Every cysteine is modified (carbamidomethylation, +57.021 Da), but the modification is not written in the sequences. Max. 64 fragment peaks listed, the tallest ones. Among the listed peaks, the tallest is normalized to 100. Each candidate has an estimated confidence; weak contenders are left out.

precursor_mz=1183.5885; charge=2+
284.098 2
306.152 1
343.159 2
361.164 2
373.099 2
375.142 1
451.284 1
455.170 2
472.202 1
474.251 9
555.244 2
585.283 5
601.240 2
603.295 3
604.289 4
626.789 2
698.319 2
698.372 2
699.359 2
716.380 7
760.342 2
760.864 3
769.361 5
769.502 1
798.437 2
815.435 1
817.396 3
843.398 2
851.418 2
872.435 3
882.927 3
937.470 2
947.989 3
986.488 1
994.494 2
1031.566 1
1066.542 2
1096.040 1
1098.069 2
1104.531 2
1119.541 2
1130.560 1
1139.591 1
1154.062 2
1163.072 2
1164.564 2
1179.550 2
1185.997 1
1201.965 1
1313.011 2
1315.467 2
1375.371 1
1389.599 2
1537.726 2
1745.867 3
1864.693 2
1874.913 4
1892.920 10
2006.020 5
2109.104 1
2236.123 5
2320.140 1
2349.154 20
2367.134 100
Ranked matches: {"EENVEIHQTLDQTLLELNN(+0.98)L": "tentative, 50%", "EENVEIHQTLDQTLLELN(+0.98)NL": "tentative, 40%"}
Protein: Isoform 2 of Tropomyosin beta chain (Tpm2, P58774-2)
What each peak is (best match): 343.159 y(3)-H2O+ | 455.170 b(4)-NH3+ | 472.202 b(4)+ | 474.251 y(4)+ | 585.283 y(5)-H2O+ | 601.240 b(5)+ | 603.295 y(5)+ | 698.372 y(6)-H2O+ | 699.359 y(6)-NH3+ | 716.380 y(6)+ | 760.342 b(13)-H2O++ | 769.361 b(13)++ | 817.396 b(14)-NH3++ | 947.989 y(16)++ | 994.494 b(17)-H2O++ | 1537.726 b(13)+ | 1745.867 b(15)-H2O+ | 1874.913 b(16)-H2O+ | 1892.920 b(16)+ | 2006.020 b(17)+

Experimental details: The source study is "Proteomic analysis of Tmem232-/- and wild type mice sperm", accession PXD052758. Taxon: Mus musculus. Sample details: material: sperm from caudal epididymis; time: 8 weeks old; multiplexed genotypes: Tmem232 knockout and wild type. The proteins were cleaved with trypsin. The instrument was timsTOF Pro. Fragment peaks have been charge-reduced to 1+ wherever their charge could be determined.